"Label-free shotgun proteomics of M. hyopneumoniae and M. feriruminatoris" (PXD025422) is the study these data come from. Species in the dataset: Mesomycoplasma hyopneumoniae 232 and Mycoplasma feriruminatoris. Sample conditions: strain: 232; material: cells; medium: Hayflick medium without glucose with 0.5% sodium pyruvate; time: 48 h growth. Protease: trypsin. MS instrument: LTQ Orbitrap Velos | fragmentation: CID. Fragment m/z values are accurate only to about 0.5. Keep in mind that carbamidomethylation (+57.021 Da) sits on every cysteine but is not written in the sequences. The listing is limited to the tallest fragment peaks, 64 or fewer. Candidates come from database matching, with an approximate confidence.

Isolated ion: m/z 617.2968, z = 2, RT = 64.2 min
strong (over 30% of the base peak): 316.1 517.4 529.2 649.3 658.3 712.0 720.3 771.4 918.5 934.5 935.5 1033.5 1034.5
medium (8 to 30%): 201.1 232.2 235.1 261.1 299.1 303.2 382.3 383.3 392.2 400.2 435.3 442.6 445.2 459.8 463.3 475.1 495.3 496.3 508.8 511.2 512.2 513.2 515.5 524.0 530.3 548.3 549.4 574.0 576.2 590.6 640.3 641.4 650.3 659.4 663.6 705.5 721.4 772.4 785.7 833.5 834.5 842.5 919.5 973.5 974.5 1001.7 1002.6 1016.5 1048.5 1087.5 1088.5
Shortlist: {"SLDFIEHMNK": 0.90}
Modified residues: none
Error: -5.6 ppm
Share of listed intensity explained: 63%
Backbone bonds with an ion: 9 of 9
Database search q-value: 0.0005
From protein: Mannnose-6 phosphate isomerase (pmi, Q600G3)
Residues: 132-141
Taxon: Mesomycoplasma hyopneumoniae
Neutral mass: 1232.579 Da
Fragment matches:
b(2)+: 201.1
y(2)+: 261.1
b(3)+: 316.1
y(3)+: 392.2
a(4)+: 435.3
b(4)-H2O+: 445.2
y(7)++: 459.8
b(4)+: 463.3
y(4)-H2O+: 511.2
y(4)-NH3+: 512.2
y(8)++: 517.4
y(4)+: 529.2
y(4)+ 13C: 530.3
a(5)+: 548.3
y(9)++: 574.0
b(5)+: 576.2
y(5)-H2O+: 640.3
y(5)-H2O+ 13C: 641.4
y(5)+: 658.3
y(5)+ 13C: 659.4
b(6)+: 705.5
y(6)+: 771.4
y(6)+ 13C: 772.4
b(7)+: 842.5
y(7)+: 918.5
y(7)+ 13C: 919.5
b(8)+: 973.5
b(8)+ 13C: 974.5
y(8)-NH3+: 1016.5
y(8)+: 1033.5
y(8)+ 13C: 1034.5
b(9)+: 1087.5
b(9)+ 13C: 1088.5